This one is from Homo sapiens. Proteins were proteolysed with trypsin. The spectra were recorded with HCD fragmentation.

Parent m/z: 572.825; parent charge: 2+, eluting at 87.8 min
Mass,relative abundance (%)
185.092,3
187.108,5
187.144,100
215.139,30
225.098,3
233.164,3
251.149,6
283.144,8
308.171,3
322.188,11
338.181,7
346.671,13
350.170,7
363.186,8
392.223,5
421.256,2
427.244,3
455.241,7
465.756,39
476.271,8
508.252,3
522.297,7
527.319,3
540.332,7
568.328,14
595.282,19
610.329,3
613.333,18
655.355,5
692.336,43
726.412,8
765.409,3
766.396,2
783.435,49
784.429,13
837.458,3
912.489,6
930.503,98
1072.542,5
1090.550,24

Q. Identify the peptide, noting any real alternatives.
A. TLFGLHLSQ[Deamidated]K
Conf.: 99%

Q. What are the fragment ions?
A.
| m/z | ion |
|---|---|
| 187.14 | a2 |
| 215.14 | b2 |
| 251.15 | internal LH |
| 308.17 | internal GLH |
| 338.18 | internal HLS |
| 363.19 | y3 |
| 392.22 | y7^2+ |
| 421.26 | internal GLHL |
| 455.24 | internal FGLH |
| 465.76 | y8^2+ |
| 476.27 | y4 |
| 522.30 | y9^2+ |
| 613.33 | y5 |
| 726.41 | y6 |
| 783.44 | y7 |
| 912.49 | y8-H2O |
| 930.50 | y8 |

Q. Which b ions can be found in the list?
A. b2.